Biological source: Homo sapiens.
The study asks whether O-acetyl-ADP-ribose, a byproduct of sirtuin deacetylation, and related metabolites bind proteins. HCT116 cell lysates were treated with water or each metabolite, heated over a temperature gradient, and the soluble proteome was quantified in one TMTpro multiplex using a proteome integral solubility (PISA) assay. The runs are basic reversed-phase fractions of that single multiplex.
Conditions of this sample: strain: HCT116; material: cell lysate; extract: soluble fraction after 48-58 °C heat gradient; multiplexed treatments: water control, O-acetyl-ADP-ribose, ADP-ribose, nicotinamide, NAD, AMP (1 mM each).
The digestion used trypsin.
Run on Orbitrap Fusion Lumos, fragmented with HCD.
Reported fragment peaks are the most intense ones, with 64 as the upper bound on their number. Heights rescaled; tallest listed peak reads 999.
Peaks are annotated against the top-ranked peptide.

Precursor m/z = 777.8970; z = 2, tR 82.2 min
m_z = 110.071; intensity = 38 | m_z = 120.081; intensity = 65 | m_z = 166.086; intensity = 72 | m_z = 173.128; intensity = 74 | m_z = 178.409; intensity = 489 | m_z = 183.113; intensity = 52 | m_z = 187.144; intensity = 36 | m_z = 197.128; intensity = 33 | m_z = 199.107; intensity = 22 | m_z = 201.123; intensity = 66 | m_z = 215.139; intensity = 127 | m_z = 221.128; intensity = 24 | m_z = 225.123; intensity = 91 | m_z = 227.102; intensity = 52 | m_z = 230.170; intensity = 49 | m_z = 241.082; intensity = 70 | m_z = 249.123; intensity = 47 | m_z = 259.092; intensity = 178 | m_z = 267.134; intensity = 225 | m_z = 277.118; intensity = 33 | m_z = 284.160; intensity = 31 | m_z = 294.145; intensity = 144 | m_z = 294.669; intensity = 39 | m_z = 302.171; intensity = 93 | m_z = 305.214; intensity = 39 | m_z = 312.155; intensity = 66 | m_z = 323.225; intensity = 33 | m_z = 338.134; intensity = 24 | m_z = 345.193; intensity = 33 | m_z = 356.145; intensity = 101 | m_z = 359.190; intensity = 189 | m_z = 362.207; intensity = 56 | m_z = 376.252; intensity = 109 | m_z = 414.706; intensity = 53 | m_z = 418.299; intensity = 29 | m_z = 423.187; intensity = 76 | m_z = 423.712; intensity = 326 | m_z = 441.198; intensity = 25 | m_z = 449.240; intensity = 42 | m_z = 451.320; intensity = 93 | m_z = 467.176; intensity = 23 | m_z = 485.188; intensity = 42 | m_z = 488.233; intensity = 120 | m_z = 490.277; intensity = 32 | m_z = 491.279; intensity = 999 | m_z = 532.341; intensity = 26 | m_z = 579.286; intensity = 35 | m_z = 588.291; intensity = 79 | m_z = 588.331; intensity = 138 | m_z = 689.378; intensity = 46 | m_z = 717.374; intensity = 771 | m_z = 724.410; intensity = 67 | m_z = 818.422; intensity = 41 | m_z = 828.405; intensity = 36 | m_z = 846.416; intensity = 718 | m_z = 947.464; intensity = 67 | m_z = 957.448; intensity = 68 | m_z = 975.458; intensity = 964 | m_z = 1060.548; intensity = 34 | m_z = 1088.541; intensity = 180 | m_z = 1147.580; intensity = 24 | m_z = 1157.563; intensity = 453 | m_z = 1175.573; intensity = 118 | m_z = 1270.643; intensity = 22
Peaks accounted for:
166.086 y(1) +F
267.134 y(2) +T
376.252 b(1) +(+304.21)-A
491.279 b(2) +D
588.331 b(3) +P
717.374 b(4) +E
846.416 b(5) +E
975.458 b(6) +E
1088.541 b(7) +L
1175.573 b(8) +S
249.123 y(2)-H2O
362.207 y(3)-H2O
449.240 y(4)-H2O
828.405 b(5)-H2O
957.448 b(6)-H2O
1157.563 b(8)-H2O
1270.643 b(9)-H2O
689.378 a(4)
818.422 a(5)
947.464 a(6)
1060.548 a(7)
1147.580 a(8)
173.128 LS-CO internal
183.113 LS-H2O internal
187.144 LT-CO internal
197.128 LT-H2O internal
199.107 PE-CO internal
201.123 LS internal
215.139 LT internal
227.102 PE internal
241.082 EE-H2O internal
259.092 EE internal
284.160 SLT-H2O internal
302.171 SLT internal
338.134 PEE-H2O internal
356.145 PEE internal
485.188 PEEE internal
120.081 F immonium
305.214 tag ion
Peptide: (+304.21)-ADPEEELSLTF
Assignment confidence: high
PTMs: a TMTpro tag on the N-terminus | Elemental formula: C63[13C]7H108N12[15N]2O25 | Precursor mass error: +0.6 ppm | Share of listed intensity explained: 74% | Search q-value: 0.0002 | Taxon: Homo sapiens | Specificity: one end was not made by the enzyme